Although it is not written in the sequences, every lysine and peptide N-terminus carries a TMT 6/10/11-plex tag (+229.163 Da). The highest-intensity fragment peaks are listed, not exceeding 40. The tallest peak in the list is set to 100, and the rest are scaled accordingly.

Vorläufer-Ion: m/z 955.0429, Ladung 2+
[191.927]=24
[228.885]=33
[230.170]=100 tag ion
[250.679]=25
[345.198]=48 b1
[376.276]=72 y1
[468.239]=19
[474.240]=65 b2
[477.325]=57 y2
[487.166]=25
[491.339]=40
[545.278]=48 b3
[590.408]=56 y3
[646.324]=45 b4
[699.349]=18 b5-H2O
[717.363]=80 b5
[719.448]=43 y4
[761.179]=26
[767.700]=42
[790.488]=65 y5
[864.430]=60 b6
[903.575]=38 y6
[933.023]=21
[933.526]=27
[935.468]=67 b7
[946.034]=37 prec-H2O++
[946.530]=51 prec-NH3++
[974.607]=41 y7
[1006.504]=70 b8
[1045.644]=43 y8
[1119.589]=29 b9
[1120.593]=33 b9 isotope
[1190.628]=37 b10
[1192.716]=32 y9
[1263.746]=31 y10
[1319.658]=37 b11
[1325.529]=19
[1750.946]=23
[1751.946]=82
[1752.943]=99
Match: DEATAFAALAELTK 99%
Modifications: only the fixed ones
Precursor mass error: +5.4 ppm
Share of listed intensity explained: 72%
Bond coverage: 13 of 13
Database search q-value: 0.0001
Protein match: N-acetyltransferase (BWR10_06585, A0A0D6U4V8)
Protein positions: 79-92
Observed mass: 1908.071 Da
Order taken from the database: none

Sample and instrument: The sample derives from Lacticaseibacillus rhamnosus. The sample: strain: BS-Pro-8 (KCTC 15876BP); material: bacterial vesicles (extracellular vesicles and cell-derived vesicles, pooled); method: TMT 6-plex, nano-LC C18, Orbitrap Exploris 480; tmt channels: extracellular vesicles and cell-derived vesicles. The sample was digested using trypsin. The data were collected using HCD fragmentation.